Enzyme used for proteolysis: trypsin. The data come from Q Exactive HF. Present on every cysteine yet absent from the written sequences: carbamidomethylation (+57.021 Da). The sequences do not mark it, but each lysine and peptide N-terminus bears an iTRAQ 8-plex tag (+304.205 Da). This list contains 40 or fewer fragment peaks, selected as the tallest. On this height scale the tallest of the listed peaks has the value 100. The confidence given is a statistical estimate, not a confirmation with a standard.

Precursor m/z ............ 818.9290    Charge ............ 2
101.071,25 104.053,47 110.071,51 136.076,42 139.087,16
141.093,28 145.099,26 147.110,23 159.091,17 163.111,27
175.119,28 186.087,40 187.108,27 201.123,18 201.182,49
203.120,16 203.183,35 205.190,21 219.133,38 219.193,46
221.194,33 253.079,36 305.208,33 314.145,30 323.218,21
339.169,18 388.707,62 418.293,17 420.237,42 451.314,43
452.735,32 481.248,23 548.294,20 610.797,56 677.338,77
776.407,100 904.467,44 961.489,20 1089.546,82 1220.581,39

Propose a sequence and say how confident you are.
DQEVQGQMVVSL, 0.99

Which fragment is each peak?
ion	m/z
y2	219.133
b1	420.237
b2	548.294
b3	677.338
b4	776.407
b5	904.467
b6	961.489
b7	1089.546
b8	1220.581
y2-H2O	201.123
int(QGQ)	314.145
Q immonium	101.071
M immonium	104.053